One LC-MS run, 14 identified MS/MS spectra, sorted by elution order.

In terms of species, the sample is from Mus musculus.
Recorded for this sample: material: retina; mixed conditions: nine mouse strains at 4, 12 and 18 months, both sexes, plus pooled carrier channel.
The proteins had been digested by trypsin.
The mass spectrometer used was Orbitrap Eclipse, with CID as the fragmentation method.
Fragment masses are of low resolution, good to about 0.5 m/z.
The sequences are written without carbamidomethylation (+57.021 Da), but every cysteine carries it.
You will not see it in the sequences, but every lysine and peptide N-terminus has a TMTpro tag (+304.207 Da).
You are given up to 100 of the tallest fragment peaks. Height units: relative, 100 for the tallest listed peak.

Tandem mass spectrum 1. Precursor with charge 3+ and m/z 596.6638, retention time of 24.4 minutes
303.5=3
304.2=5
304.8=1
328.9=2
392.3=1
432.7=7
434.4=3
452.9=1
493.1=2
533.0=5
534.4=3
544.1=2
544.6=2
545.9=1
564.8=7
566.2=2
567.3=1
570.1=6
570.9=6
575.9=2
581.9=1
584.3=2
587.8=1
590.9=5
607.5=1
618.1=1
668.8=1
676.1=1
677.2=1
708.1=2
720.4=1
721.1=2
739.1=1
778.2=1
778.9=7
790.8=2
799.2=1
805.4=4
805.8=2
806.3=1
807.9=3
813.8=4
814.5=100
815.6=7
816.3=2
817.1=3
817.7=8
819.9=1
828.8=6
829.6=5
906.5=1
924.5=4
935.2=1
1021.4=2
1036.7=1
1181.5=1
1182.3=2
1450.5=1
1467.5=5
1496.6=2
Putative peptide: SQSTSEQEKR (90%)
Formula: C61[13C]14H128N18[15N]4O27 | Precursor mass error: +1.4 ppm | Cleavages seen: 1 of 9 | Protein match: Breakpoint cluster region protein (Bcr, Q6PAJ1) | Organism: Mus musculus
Annotated peaks: y4^2+ 432.7, b6 924.5

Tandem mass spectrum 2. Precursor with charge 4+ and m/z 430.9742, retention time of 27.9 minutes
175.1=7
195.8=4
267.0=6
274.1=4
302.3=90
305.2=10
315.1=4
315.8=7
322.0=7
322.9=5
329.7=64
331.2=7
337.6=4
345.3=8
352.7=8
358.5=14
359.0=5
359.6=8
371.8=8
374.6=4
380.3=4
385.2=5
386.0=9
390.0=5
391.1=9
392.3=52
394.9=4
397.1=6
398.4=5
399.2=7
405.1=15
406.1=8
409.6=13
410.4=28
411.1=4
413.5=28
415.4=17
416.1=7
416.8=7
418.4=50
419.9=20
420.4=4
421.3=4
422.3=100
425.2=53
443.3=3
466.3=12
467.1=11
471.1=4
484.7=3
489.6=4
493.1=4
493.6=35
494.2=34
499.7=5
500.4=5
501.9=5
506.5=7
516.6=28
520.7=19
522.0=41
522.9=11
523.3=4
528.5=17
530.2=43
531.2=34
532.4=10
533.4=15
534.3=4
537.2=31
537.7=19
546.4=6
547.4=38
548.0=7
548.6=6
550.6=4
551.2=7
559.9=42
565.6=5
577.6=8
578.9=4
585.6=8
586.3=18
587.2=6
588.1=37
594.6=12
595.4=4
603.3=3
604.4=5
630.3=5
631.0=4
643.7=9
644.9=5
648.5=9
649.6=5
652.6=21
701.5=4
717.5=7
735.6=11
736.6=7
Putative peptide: IETSHMDGTNRR (99%)
Formula: C63[13C]7H118N22[15N]2O24S | Precursor mass error: +1.7 ppm | Cleavages seen: 9 of 11 | Protein match: Nidogen-1 (Nid1, P10493) | Organism: Mus musculus
Annotated peaks: y1 175.1, y5^2+ 302.3, y8^3+ 329.7, y2 331.2, y10^3+ 392.3, b1 418.4, y7^2+ 425.2, y8^2+ 493.6, y9^2+ 537.2, y4 546.4, b2 547.4, b7^2+ 559.9, y5-NH3 586.3, y5-NH3 isotope 587.2, y10^2+ or b8^2+ 588.1, y5 603.3, b3 648.5, b3 isotope 649.6, y11^2+ 652.6

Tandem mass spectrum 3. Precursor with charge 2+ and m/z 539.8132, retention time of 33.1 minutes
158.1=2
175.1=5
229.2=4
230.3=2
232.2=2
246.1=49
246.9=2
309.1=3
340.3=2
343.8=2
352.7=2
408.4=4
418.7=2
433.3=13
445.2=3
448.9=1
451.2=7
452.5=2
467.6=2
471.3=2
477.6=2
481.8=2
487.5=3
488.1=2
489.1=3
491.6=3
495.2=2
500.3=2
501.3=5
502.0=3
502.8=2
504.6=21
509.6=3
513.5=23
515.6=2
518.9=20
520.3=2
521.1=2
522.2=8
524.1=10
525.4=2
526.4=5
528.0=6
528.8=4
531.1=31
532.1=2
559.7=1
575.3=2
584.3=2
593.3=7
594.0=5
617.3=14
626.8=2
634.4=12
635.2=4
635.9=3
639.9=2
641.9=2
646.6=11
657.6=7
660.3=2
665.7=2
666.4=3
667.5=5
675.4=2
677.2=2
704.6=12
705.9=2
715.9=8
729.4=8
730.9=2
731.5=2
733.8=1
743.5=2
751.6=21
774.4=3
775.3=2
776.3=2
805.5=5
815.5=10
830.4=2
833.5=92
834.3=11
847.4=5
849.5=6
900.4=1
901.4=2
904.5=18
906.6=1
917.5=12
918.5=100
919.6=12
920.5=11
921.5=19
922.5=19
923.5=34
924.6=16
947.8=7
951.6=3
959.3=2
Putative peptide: QALSEAR (95%)
Formula: C39[13C]7H80N12[15N]2O15 | Precursor mass error: +1.4 ppm | Cleavages seen: 6 of 6
Annotated peaks: y1 175.1, y2-NH3 229.2, y2 246.1, b1 433.3, y4-NH3 445.2, prec-H2O^2+ 531.1, y5 575.3, b3 617.3, y6 646.6, b4 704.6, b5-H2O 815.5, b5 833.5, b5 isotope 834.3, b6 904.5

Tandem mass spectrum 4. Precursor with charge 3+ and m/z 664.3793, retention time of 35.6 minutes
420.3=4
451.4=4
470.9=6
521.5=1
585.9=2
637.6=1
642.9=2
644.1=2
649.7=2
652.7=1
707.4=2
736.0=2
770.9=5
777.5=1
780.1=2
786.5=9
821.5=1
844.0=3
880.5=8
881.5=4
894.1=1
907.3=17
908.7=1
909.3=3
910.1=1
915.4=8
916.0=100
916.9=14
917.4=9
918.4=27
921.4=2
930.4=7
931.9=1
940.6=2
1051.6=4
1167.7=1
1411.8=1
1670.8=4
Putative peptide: DTGENTEGKK (90%)
Formula: C66[13C]21H146N16[15N]6O29 | Precursor mass error: +0.4 ppm | Cleavages seen: 5 of 9 | Protein match: S-arrestin (Sag, P20443) | Organism: Mus musculus
Annotated peaks: b1 420.3, y1 451.4, y3^2+ 470.9, y6^2+ 642.9, b4 707.4, b9^2+ 770.9, y9^2+ 786.5, b5 821.5, b7 1051.6

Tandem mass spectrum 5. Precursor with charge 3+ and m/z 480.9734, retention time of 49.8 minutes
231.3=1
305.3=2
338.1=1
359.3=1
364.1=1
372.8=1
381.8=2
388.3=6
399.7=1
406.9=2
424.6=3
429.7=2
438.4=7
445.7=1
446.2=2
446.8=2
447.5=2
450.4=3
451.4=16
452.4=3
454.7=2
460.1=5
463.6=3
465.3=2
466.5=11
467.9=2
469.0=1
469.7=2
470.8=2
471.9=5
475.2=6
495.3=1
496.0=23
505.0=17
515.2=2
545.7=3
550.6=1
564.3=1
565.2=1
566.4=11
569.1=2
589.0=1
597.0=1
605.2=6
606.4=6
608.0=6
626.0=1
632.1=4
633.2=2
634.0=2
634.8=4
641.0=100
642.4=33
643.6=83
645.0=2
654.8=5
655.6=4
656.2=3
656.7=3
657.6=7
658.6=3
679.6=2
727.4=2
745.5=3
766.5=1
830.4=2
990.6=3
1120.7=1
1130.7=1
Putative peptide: RTLSIDK (95%)
Formula: C51[13C]14H115N13[15N]4O18 | Precursor mass error: +1.8 ppm | Cleavages seen: 2 of 6
Annotated peaks: b5^2+ 438.4, y1 451.4, y1 isotope 452.4, prec-H2O^3+ 475.2, b6^2+ 496.0, y2 566.4, b3-H2O 657.6, b3-H2O isotope 658.6, b4-NH3 745.5, b6 990.6

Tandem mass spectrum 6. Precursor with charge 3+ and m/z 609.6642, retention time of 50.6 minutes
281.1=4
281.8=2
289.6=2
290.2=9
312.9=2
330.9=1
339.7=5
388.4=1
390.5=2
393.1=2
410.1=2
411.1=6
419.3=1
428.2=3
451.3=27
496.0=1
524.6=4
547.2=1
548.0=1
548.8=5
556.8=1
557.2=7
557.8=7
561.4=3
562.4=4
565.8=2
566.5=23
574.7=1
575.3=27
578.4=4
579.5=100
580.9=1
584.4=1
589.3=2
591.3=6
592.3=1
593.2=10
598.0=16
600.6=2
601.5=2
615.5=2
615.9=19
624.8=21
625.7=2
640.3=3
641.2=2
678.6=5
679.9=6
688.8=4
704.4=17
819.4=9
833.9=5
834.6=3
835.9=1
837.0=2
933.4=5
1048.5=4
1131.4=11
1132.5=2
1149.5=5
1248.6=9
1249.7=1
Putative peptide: NGDIDNDTVQK (99%)
Formula: C64[13C]14H129N17[15N]4O28 | Precursor mass error: +2.2 ppm | Cleavages seen: 8 of 10 | Protein match: ATP-dependent 6-phosphofructokinase, platelet type (Pfkp, Q9WUA3) | Organism: Mus musculus
Annotated peaks: y2^2+ 290.2, y3^2+ 339.7, y4^2+ 390.5, y1 451.3, y2-H2O 561.4, b8-H2O^2+ 566.5, b8^2+ 575.3, y2 579.5, b3 591.3, b3 isotope 592.3, b9-H2O^2+ 615.9, b9^2+ 624.8, y3 678.6, b10-H2O^2+ 679.9, b10^2+ 688.8, b4 704.4, b5 819.4, b6 933.4, b7 1048.5, b8 1149.5, b9 1248.6, b9 isotope 1249.7

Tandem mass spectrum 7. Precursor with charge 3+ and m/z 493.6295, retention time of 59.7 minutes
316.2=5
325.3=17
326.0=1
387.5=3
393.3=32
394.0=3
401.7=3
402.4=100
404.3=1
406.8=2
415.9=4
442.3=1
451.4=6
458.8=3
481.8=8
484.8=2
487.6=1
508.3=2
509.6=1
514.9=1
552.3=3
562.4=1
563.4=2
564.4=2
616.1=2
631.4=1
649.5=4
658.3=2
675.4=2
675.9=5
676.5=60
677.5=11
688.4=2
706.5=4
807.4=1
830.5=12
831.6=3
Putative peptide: EELPGPTK (99%)
Formula: C54[13C]14H113N11[15N]4O20 | Precursor mass error: +2.0 ppm | Cleavages seen: 6 of 7 | Protein match: Rod cGMP-specific 3',5'-cyclic phosphodiesterase subunit beta (Pde6b, P23440) | Organism: Mus musculus
Annotated peaks: y3^2+ 325.3, b4^2+ 387.5, y5-H2O^2+ 393.3, y5^2+ 402.4, b5^2+ 415.9, y1 451.4, y6^2+ 458.8, y2 552.3, y3 649.5, b3 676.5, b3 isotope 677.5, y4 706.5, b5 830.5, b5 isotope 831.6

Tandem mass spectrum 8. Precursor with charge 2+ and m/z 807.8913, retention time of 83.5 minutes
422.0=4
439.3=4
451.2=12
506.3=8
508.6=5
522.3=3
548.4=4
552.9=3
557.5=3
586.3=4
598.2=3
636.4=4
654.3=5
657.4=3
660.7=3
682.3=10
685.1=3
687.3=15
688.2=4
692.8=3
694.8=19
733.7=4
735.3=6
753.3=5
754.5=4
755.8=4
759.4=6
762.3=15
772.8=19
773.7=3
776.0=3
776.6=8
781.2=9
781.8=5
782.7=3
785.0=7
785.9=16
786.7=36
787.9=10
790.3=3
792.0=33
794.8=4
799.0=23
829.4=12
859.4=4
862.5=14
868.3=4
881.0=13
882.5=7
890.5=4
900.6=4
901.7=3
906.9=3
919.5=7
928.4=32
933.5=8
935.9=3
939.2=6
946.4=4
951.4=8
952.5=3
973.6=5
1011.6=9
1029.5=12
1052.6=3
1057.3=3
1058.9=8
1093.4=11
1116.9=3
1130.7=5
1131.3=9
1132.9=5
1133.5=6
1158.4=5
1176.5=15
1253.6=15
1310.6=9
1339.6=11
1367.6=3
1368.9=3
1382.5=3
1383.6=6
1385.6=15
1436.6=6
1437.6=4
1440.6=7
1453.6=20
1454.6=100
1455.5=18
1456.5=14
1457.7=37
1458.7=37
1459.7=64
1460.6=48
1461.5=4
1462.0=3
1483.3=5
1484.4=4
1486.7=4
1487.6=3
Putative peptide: GCCFVTFYTR (99%)
Formula: C66[13C]7H108N16[15N]2O19S2 | Precursor mass error: +1.6 ppm | Cleavages seen: 9 of 9
Annotated peaks: y3 439.3, b2 522.3, y4 586.3, a3 654.3, b3 682.3, y5 687.3, y5 isotope 688.2, prec-H2O^2+ 799.0, b4 829.4, b5 928.4, y7 933.5, b6-H2O 1011.6, b6 1029.5, y8 1093.4, b7 1176.5, y9 1253.6, b8 1339.6, b9 1440.6

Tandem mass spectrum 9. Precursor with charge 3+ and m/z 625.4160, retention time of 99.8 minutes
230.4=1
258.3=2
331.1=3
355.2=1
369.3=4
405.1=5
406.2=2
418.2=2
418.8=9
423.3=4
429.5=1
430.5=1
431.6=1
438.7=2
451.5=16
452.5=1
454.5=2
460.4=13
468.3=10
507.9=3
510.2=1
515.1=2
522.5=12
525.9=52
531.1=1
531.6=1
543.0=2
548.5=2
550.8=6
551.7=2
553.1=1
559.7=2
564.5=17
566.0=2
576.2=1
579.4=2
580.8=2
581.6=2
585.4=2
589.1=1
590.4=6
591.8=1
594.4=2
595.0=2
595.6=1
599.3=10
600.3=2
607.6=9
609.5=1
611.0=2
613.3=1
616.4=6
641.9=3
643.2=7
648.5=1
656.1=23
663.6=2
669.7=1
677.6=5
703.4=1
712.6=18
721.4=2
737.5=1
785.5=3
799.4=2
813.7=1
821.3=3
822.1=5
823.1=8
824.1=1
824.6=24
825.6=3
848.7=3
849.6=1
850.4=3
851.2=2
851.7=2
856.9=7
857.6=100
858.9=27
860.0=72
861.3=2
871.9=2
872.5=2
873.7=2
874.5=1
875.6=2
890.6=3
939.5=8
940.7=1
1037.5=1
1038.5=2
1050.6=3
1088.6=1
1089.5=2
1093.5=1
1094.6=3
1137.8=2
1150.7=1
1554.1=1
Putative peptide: KVVDFLLK (99%)
Formula: C71[13C]21H155N13[15N]6O20 | Precursor mass error: +2.1 ppm | Cleavages seen: 7 of 7 | Protein match: Lysophosphatidylcholine acyltransferase 1 (Lpcat1, Q3TFD2) | Organism: Mus musculus
Annotated peaks: b1^2+ 369.3, b2^2+ 418.8, y1 451.5, y1 isotope 452.5, b3^2+ 468.3, b4^2+ 525.9, y2 564.5, b5-H2O^2+ 590.4, b5^2+ 599.3, b6^2+ 656.1, y3 677.6, b7^2+ 712.6, y4 824.6, y4 isotope 825.6, y5 939.5, y6 1038.5, b4 1050.6, y7 1137.8

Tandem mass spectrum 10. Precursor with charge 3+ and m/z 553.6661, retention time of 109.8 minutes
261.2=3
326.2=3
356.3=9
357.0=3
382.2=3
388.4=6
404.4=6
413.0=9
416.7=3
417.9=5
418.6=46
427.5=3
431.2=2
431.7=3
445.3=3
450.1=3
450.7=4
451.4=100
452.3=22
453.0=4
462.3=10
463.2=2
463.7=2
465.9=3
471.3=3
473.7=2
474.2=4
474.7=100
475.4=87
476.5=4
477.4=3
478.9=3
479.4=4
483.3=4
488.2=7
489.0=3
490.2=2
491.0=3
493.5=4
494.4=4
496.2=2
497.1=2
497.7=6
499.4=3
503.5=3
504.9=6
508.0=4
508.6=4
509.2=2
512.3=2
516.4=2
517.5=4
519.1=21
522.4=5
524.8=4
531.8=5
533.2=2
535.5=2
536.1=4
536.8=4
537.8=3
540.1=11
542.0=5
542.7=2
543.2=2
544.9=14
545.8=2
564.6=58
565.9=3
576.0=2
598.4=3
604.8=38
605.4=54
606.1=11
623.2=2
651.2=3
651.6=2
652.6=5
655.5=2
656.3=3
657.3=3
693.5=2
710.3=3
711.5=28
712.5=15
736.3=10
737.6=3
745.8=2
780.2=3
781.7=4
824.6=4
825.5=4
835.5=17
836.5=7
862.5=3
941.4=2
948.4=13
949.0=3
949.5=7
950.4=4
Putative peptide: MDANVLFLK (99%)
Formula: C64[13C]14H129N13[15N]4O19S | Precursor mass error: +2.5 ppm | Cleavages seen: 6 of 8 | Protein match: Sulfotransferase 4A1 (Sult4a1, P63046) | Organism: Mus musculus
Annotated peaks: y3^2+ 356.3, y4^2+ 413.0, b5^2+ 418.6, y1 451.4, y1 isotope 452.3, y5^2+ 462.3, b6^2+ 474.7, y6^2+ 519.1, y2 564.6, b8^2+ 604.8, y3 711.5, y3 isotope 712.5, b4 736.3, y4 824.6, b5 835.5, b5 isotope 836.5, b6 948.4

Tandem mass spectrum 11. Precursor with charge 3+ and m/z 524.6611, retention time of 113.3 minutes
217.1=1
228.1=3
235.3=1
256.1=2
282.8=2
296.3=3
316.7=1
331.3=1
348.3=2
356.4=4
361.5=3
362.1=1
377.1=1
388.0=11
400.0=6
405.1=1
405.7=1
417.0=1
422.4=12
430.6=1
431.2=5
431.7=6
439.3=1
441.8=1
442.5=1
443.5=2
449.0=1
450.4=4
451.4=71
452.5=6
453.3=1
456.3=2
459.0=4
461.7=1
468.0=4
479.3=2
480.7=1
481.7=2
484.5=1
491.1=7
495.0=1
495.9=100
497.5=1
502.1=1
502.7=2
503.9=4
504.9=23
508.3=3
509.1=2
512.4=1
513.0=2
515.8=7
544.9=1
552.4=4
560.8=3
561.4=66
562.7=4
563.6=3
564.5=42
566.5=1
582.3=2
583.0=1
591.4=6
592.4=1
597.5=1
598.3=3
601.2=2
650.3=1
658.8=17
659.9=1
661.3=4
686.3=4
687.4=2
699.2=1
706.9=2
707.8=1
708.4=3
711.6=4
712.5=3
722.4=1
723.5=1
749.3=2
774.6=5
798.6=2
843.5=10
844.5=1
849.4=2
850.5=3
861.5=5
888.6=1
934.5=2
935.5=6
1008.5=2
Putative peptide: AEGVLSFLK (99%)
Formula: C61[13C]14H124N12[15N]4O19 | Precursor mass error: +2.2 ppm | Cleavages seen: 4 of 8 | Protein match: Glutamate rich 1 (Erich1, E9PY43) | Organism: Mus musculus
Annotated peaks: a1 348.3, b5^2+ 388.0, y4^2+ 400.0, b6-H2O^2+ 422.4, y1 451.4, y1 isotope 452.5, b7-H2O^2+ 495.9, b7^2+ 504.9, b8^2+ 561.4, y2 564.5, y3 711.6, b5 774.6, y4 798.6, b6-H2O 843.5, b6-H2O isotope 844.5, b6 861.5, b7 1008.5

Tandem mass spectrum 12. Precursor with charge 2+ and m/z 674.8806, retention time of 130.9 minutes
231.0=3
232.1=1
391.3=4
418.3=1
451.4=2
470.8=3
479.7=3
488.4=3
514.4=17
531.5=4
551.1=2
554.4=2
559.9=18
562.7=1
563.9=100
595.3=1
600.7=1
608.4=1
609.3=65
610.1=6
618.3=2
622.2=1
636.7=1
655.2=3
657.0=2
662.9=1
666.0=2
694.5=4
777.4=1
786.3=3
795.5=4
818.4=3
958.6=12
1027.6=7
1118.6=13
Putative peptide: LLYTYCVI (90%)
Formula: C58[13C]7H102N10[15N]2O16S | Precursor mass error: +2.5 ppm | Cleavages seen: 5 of 7 | Protein match: General transcription factor IIIC, polypeptide 3 (Gtf3c3, Q3TMP1) | Organism: Mus musculus
Annotated peaks: y2 231.0, y3 391.3, b2-NH3 514.4, b2 531.5, y5 655.2, prec-H2O^2+ 666.0, b3 694.5, b4 795.5, y6 818.4, b5 958.6, b6 1118.6

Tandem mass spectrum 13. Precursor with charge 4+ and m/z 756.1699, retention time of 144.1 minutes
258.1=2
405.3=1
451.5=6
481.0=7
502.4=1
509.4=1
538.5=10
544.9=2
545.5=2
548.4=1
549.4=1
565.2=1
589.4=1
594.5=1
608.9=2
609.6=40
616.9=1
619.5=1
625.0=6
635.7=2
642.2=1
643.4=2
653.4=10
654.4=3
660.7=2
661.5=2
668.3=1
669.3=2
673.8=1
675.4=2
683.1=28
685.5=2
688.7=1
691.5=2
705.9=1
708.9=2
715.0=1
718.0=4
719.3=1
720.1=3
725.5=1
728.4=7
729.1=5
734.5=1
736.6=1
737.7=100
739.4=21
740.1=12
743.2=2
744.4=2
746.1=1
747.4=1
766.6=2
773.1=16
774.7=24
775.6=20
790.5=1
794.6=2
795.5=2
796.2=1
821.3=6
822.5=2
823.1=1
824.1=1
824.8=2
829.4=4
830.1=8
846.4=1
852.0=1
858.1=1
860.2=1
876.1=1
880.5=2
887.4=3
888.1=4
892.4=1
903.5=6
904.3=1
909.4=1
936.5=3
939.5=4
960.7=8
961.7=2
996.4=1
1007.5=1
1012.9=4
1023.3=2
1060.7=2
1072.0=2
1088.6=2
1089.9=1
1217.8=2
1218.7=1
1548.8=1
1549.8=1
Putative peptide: VQEIWQEFLAPGAPSAINLDSK (99%)
Formula: C126[13C]14H219N29[15N]4O40 | Precursor mass error: +1.2 ppm | Cleavages seen: 13 of 21 | Protein match: Regulator of G-protein signaling 7 (Rgs7, O54829) | Organism: Mus musculus
Annotated peaks: y1 451.5, y2 538.5, b7^2+ 609.6, y9^2+ 625.0, y3 653.4, y3 isotope 654.4, b3 661.5, b8^2+ 683.1, y12^2+ 737.7, b9^2+ 739.4, y4 766.6, y13^2+ 773.1, b4 774.7, b5 960.7, b5 isotope 961.7, b6 1088.6

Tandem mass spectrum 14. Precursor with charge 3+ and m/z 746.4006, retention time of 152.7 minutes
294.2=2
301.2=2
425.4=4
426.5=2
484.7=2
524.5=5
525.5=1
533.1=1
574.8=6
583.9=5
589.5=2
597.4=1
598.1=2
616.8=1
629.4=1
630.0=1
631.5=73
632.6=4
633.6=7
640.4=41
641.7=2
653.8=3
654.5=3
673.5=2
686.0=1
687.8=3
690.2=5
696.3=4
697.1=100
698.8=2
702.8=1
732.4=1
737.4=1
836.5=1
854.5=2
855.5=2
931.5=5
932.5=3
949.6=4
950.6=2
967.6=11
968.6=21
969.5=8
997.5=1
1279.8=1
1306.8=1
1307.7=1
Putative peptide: APFSELPFLPLYQEPGQ (90%)
Formula: C101[13C]7H158N20[15N]2O29 | Precursor mass error: +2.6 ppm | Cleavages seen: 3 of 16 | Protein match: Isoform 2 of Nuclear receptor-interacting protein 2 (Nrip2, Q9JHR9-2) | Organism: Mus musculus
Annotated peaks: b9^2+ 653.8, b6 949.6, b6 isotope 950.6, b14^2+ 968.6, b9 1306.8, b9 isotope 1307.7